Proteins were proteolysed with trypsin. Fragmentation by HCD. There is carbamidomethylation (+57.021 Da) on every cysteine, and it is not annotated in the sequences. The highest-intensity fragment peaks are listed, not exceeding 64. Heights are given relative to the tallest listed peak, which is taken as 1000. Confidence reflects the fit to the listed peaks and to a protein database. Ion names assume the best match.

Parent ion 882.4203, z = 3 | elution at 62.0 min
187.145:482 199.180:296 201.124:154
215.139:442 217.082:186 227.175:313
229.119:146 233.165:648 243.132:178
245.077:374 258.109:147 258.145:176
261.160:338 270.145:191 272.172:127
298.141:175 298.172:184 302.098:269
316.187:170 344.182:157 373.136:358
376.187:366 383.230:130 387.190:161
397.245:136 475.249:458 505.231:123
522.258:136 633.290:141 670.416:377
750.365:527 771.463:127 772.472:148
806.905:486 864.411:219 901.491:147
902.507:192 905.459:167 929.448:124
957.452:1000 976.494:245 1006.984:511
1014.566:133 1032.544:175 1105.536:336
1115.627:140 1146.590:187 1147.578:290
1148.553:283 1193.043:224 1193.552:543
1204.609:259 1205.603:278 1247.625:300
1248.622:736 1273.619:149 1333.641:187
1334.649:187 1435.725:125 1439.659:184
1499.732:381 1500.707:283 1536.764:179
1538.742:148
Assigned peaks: 475.249 -> y_4; 1273.619 -> y_11; 1499.732 -> y_13; 750.365 -> y_13 2+; 806.905 -> y_14 2+; 864.411 -> y_15 2+; 957.452 -> y_17 2+; 1006.984 -> y_18 2+; 1193.043 -> y_21 2+; 261.160 -> b_2; 376.187 -> b_3; 505.231 -> b_4; 633.290 -> b_5; 258.145 -> y_2-H2O; 387.190 -> y_3-NH3; 233.165 -> a_2; 302.098 -> internal GED; 373.136 -> internal DEQ; 1193.552 -> y_21 2+ M+1
Candidate sequences:
1) FLDEQVGEDLPEPVRAEMDAQEK: high
Modifications: none
Elemental formula: C113H177N29O42S
Backbone bonds with an ion: 10 of 22
Apparently also in the isolation window: TITLEVEASDTIENVK (2+), giving 215.139 -> b_2; 316.187 -> b_3; 905.459 -> y_8; 976.494 -> y_9; 1105.536 -> y_10; 1204.609 -> y_11; 1333.641 -> y_12